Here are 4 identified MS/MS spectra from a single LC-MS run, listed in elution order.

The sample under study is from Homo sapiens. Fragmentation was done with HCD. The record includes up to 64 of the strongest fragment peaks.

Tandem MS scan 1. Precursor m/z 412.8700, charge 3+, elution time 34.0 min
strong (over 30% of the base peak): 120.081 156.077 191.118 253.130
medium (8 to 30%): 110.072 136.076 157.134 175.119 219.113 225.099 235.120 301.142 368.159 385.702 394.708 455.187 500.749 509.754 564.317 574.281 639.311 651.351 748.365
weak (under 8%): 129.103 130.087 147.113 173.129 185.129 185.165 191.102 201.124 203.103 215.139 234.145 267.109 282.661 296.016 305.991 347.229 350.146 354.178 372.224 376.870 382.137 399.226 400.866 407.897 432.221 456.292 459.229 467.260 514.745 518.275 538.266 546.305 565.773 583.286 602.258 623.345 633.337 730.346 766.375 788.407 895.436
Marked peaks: y1 +H (156.077) | y2 +P (253.130) | y3 +T (354.178) | y4 +L (467.260) | y5 +P (564.317) | y5++ (282.661) | y6 +S (651.351) | y7 +H (788.407) | y7++ (394.708) | y8++ +E (459.229) | y9++ +T (509.754) | y10++ +F (583.286) | b2 +AF (219.113) | y2-H2O (235.120) | y5-H2O (546.305) | y6-H2O (633.337) | y7-H2O++ (385.702) | y9-H2O++ (500.749) | y10-H2O++ (574.281) | a2 (191.118) | int. LT (215.139) | int. HS (225.099) | int. EH (267.109) | int. TEH-H2O (350.146) | int. TEH (368.159) | int. SPLT (399.226) | int. TEHS (455.187) | immonium H (110.072) | immonium F (120.081)
Leading candidate: AFTEHSPLTPH
Confidence in the match: 90%

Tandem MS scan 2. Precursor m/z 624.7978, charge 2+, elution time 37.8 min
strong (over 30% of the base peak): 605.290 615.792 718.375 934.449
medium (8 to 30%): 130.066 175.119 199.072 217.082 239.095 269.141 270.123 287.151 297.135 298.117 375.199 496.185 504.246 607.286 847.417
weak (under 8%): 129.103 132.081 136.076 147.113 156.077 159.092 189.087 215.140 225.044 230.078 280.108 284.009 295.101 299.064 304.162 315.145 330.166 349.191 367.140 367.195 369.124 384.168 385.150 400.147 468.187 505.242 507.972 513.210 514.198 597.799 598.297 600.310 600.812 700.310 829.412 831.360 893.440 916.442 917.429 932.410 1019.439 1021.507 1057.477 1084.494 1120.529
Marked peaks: y1 +R (175.119) | y2 +E (304.162) | y3 +A (375.199) | y4 +E (504.246) | y5 +T (605.290) | y6 +L (718.375) | y7 +E (847.417) | y8 +S (934.449) | y9 +W (1120.529) | b2 +QW (315.145) | y7-H2O (829.412) | y8-H2O (916.442) | y8-NH3 (917.429) | b2-H2O (297.135) | b2-NH3 (298.117) | b3-H2O (384.168) | b3-NH3 (385.150) | b4-H2O (513.210) | b4-NH3 (514.198) | a2 (287.151) | precursor-H2O++ (615.792) | int. SE-CO (189.087) | int. SE-H2O (199.072) | int. LT (215.140) | int. SE (217.082) | int. SEL (330.166) | immonium W (159.092)
Leading candidate: QWSELTEAER
Confidence in the match: 99%

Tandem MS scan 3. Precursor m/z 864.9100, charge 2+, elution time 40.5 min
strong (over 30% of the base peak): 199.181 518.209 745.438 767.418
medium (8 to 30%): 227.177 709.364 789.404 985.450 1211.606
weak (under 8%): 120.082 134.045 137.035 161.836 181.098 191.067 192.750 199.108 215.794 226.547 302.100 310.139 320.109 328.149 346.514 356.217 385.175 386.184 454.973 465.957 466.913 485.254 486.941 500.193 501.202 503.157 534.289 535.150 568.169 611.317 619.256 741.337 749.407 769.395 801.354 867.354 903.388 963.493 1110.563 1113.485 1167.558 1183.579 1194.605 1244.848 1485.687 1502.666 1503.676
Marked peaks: y1 +D (134.045) | y2 +G (191.067) | y3 +E (320.109) | y5 +PT (518.209) | y6 +T (619.256) | y8 +HF (903.388) | y13 (1502.666) | b2 +LL (227.177) | b3 +E (356.217) | b8 (963.493) | b9 +F (1110.563) | b10 +T (1211.606) | y3-H2O (302.100) | y5-H2O (500.193) | y10-NH3 (1113.485) | b6-H2O (709.364) | a2 (199.181) | int. PTE-H2O (310.139) | int. PTE (328.149) | int. PTEG (385.175) | int. HFT (386.184) | int. VHFT (485.254) | immonium F (120.082) | y13 13C (1503.676)
Leading candidate: LLEDQQVHFTPTEGD
Confidence in the match: 99%

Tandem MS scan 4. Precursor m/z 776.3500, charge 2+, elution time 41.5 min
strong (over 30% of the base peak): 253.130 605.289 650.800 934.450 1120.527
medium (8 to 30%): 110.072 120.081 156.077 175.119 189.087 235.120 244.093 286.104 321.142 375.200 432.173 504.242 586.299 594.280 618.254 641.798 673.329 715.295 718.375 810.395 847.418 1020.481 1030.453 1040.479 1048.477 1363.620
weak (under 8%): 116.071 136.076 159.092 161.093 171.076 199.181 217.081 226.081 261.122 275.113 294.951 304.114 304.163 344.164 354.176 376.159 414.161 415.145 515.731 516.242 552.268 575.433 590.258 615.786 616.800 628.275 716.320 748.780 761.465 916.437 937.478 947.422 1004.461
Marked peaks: y1 +R (175.119) | y2 +E (304.163) | y3 +A (375.200) | y4 +E (504.242) | y5 +T (605.289) | y6 +L (718.375) | y7 +E (847.418) | y8 +S (934.450) | y9 +W (1120.527) | y11 +DQ (1363.620) | b2 +ST (189.087) | b3 +D (304.114) | b4 +Q (432.173) | b5 +W (618.254) | b8 +SEL (947.422) | y8-H2O (916.437) | y10-H2O++ (615.786) | b2-H2O (171.076) | b3-H2O (286.104) | b4-H2O (414.161) | b4-NH3 (415.145) | b9-H2O (1030.453) | a2 (161.093) | a5 (590.258) | int. TD (217.081) | int. DQ (244.093) | immonium W (159.092)
Leading candidate: STDQWSELTEAER
Confidence in the match: 99%